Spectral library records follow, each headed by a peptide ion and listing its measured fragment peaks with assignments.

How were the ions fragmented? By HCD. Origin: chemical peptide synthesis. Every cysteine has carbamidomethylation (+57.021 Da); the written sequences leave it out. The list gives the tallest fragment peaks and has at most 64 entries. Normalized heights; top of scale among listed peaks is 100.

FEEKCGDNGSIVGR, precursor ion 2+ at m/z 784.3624
105.944,4.0
106.434,4.9
115.173,5.0
125.179,4.2
129.101,14.7
175.117,11.8 [y1]
186.799,8.6
207.291,8.4
216.457,9.3
232.139,25.9 [y2]
258.144,13.2 [int. EK]
277.116,9.7 [b2]
307.819,5.1
331.210,11.2 [y3]
334.081,8.7
366.263,9.3
406.162,16.4 [b3]
451.467,10.8
477.277,9.6
534.260,16.0 [b4]
581.787,53.1 [y11 2+]
637.296,22.7 [y12-H2O 2+]
646.305,100.0 [y12 2+]
656.343,15.1
694.284,22.1 [b5]
702.387,47.2 [y7]
709.908,9.7
710.822,11.6 [y13 2+]
726.614,9.6
751.845,9.8
752.337,10.9
760.861,10.5
761.843,10.2
766.352,21.8
766.848,24.0
774.850,20.4
775.360,65.8 [precursor-H2O 2+]
775.852,92.5 [precursor-NH3 2+]
866.337,38.5 [b7]
874.440,29.0 [y9]
1034.474,65.8 [y10]
1089.208,9.9
1291.603,13.1 [y12]
1307.585,10.2
1336.583,11.9 [b12]
1412.853,12.7
1548.378,10.1
Estimated probability: 99%

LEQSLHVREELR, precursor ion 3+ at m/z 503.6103
215.139,18.7 [a2]
243.134,17.7 [b2]
288.202,1.0 [y2]
351.698,1.4 [y5 2+]
371.193,2.2 [b3]
401.232,1.9 [y6 2+]
416.898,3.9
417.227,6.3
422.902,5.5 [y10 3+]
459.912,7.0
465.916,3.4 [y11 3+]
469.762,5.5 [y7 2+]
491.604,4.6
497.609,2.6 [precursor-H2O 3+]
497.938,5.8 [precursor-NH3 3+]
526.304,4.2 [y8 2+]
569.820,25.8 [y9 2+]
617.796,1.1
624.845,4.2 [y10-H2O 2+]
625.338,11.7 [y10-NH3 2+]
633.849,100.0 [y10 2+]
680.852,1.9
689.366,3.9 [y11-H2O 2+]
698.371,37.8 [y11 2+]
703.362,1.1
Estimated probability: 99%

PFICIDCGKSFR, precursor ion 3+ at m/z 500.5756
120.081,2.7 [imm. F]
129.102,8.0
157.097,5.9
167.081,1.8
175.119,7.1 [y1]
185.092,8.5
217.133,34.7 [a2]
233.165,4.6
242.186,2.1
245.128,31.3 [b2]
266.150,2.2
274.122,7.2 [int. IC]
302.134,2.6
358.213,6.0 [b3]
377.687,20.1 [y6 2+]
377.726,1.8
389.150,2.5 [int. CID]
399.187,6.8
409.219,7.7 [y3]
421.190,2.9 [int. FIC]
435.200,3.2 [y7 2+]
453.210,2.5
470.238,1.9
478.572,2.7
491.742,8.2 [y8 2+]
493.233,1.8
493.735,4.1
493.909,3.0
494.575,3.6 [precursor-H2O 3+]
494.907,3.6 [precursor-H2O 3+ isotope]
502.232,1.9 [int. ICID]
518.242,4.8 [b4]
549.775,5.9
550.277,14.6
563.245,2.1 [y9-NH3 2+]
571.757,57.9 [y9 2+]
584.250,3.2
594.336,5.4 [y5]
600.818,2.1
607.287,2.3
607.790,13.1
609.312,2.4
609.814,3.0
610.315,4.6
628.299,100.0 [y10 2+]
636.314,3.1
656.823,3.5
657.324,23.9
683.832,2.7
691.836,2.1
700.340,4.3
700.840,49.3
701.835,72.9 [y11 2+]
705.835,2.5
744.280,6.9
745.283,7.0
746.354,6.2 [b6]
754.367,6.2 [y6]
857.364,4.8
858.368,6.5
869.394,8.0 [y7]
982.479,5.2 [y8]
986.463,2.0
1142.509,3.3 [y9]
Estimated probability: 99%